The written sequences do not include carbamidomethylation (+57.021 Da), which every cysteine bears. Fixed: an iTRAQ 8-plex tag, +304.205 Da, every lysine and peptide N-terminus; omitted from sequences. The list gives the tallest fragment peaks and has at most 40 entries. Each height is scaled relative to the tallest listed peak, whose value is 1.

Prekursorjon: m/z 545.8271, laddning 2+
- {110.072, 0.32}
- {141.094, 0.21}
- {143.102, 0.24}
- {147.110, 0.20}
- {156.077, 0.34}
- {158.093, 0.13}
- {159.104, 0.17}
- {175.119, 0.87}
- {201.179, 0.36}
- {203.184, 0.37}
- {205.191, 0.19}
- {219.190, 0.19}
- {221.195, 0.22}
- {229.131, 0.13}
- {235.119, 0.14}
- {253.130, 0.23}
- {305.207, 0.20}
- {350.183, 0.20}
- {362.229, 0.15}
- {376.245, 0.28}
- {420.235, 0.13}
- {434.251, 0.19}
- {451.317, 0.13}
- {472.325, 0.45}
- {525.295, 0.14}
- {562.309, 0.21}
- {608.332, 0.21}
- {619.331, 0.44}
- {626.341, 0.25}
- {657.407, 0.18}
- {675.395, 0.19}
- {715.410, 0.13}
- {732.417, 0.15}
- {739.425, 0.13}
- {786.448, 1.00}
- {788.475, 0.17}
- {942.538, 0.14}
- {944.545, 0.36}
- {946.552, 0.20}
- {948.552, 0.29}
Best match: AQDILAR, probability 75% or AAGDLAIR, probability 15%
More than one peptide fits the precursor and some of the fragments.
Annotation (top candidate): 175.119 y(1) +R; 472.325 y(4) +ILA; 715.410 y(6) +QD; 376.245 b(1) +A; 619.331 b(3) +QD; 732.417 b(4) +I; 158.093 y(1)-17; 229.131 y(2)-17

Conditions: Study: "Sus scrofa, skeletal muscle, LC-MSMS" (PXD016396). The origin of the sample is Sus scrofa domesticus. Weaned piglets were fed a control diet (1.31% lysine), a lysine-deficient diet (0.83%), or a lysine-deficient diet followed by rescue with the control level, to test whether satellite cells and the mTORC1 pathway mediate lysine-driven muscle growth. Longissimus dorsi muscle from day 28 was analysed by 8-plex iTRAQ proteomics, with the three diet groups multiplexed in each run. Recorded for this sample: run type: fraction series; strain: Duroc x Landrace x Large White crossbred; material: longissimus dorsi skeletal muscle; multiplexed diets: control (1.31% lysine), lysine deficiency (0.83% lysine), lysine rescue, pooled reference; fraction: 14. The proteins had been digested by trypsin. The mass spectrometer used was Orbitrap Fusion, with HCD as the fragmentation method.